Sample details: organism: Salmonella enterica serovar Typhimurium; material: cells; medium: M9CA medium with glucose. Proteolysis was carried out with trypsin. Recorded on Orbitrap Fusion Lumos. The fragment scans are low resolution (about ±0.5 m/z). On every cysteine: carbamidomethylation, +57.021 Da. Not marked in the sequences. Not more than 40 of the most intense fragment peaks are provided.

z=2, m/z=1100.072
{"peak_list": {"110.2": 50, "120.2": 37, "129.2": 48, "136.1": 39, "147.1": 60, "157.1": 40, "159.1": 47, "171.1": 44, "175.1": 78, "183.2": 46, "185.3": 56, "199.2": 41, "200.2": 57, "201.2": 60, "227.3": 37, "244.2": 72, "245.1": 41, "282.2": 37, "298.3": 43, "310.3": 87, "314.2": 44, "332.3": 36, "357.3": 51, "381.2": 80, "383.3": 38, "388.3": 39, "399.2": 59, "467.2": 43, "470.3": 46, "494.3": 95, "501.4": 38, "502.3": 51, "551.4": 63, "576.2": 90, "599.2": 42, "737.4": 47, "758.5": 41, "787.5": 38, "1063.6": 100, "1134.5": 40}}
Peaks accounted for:
Y immonium 136.1
y1-H2O 157.1
W immonium 159.1
y1 175.1
a2 183.2
a3 282.2
b3 310.3
b4 381.2
b5 494.3
b6 551.4
y5 576.2
b7 737.4
y9 1063.6
y10 1134.5
Top candidate: [Gln->pyro-Glu]-QVVAIGWSQLAPYVKPGCSR (prob. 0.90)
PTMs: cyclisation to pyroglutamate on the N-terminus
Chemical formula: C100H155N27O27S
Intensity explained: 42%
Bonds covered: 9 of 19
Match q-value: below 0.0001
Order taken from the database: Q1-V3, S8-L10, P12-K15, P16-S19